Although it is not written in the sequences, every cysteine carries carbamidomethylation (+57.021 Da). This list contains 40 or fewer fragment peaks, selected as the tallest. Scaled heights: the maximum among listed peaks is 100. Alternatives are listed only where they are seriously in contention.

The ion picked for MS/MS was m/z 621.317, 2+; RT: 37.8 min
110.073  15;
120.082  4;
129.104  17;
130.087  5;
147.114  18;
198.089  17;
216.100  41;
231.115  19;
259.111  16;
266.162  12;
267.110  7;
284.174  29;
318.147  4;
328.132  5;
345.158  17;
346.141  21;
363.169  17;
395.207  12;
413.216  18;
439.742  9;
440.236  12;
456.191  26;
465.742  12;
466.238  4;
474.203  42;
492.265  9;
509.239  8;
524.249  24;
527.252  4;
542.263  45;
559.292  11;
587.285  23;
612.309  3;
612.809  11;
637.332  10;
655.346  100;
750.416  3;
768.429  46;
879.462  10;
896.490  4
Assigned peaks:
y1 +K	147.114
y2 +H	284.174
y3 +E	413.216
y4 +E	542.263
y5 +L	655.346
y6 +I	768.429
y7 +Q	896.490
y8²⁺ +S	492.265
b2 +(pyro)-QF	259.111
b3 +S	346.141
b4 +Q	474.203
b5 +I	587.285
y1-H2O	129.104
y1-NH3	130.087
y2-H2O	266.162
y3-H2O	395.207
y4-H2O	524.249
y5-H2O	637.332
y6-H2O	750.416
y7-NH3	879.462
y7-H2O²⁺	439.742
y7-NH3²⁺	440.236
b3-H2O	328.132
b4-H2O	456.191
a2	231.115
a3	318.147
a5	559.292
prec-H2O²⁺	612.309
prec-NH3²⁺	612.809
int(SQ-H2O)	198.089
int(SQ)	216.100
int(EH)	267.110
int(FSQ-H2O)	345.158
int(FSQ)	363.169
int(LEEH)	509.239
imm(H)	110.073
imm(F)	120.082
Candidate: (pyro)-QFSQILEEHK, 99%
Chemical formula: C56H84N14O18
Calculated monoisotopic mass: 1240.6088 Da
Bonds covered: 8 of 9
Source protein: SH3 domain-binding protein 5-like (SH3BP5L, Q7L8J4)
Protein positions: 231-240
Residues the ladder does not order: Q1-F2

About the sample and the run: The sample analysed here came from Homo sapiens. Fragmentation = HCD.